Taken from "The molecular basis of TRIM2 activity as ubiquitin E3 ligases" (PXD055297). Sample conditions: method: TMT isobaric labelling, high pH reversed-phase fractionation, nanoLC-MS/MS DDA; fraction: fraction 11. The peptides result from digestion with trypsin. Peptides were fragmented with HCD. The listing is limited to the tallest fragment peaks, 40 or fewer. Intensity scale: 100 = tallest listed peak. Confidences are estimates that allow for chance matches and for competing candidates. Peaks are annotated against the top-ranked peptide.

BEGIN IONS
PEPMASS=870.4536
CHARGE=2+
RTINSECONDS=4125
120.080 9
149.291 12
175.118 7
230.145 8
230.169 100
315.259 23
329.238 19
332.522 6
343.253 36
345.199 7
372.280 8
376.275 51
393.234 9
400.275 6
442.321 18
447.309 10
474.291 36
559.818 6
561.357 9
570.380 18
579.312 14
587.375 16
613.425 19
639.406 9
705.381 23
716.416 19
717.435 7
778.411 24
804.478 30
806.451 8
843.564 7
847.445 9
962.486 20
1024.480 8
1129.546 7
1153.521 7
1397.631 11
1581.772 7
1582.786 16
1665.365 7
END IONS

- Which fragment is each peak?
  230.169 -> cleaved tag, 315.259 -> a1, 343.253 -> b1, 376.275 -> y1, 474.291 -> b2, 587.375 -> b3, 716.416 -> b4, 778.411 -> y5, 847.445 -> b5, 962.486 -> b6, 1024.480 -> y7, 1153.521 -> y8, 1397.631 -> y10

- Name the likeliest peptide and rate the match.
  [TMT6plex]-LMIEMDGTEN[Deamidated]K[TMT6plex] (95%)

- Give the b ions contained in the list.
  b1, b2, b3, b4, b5 and b6.

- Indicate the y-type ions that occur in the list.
  y1, y5, y7, y8 and y10.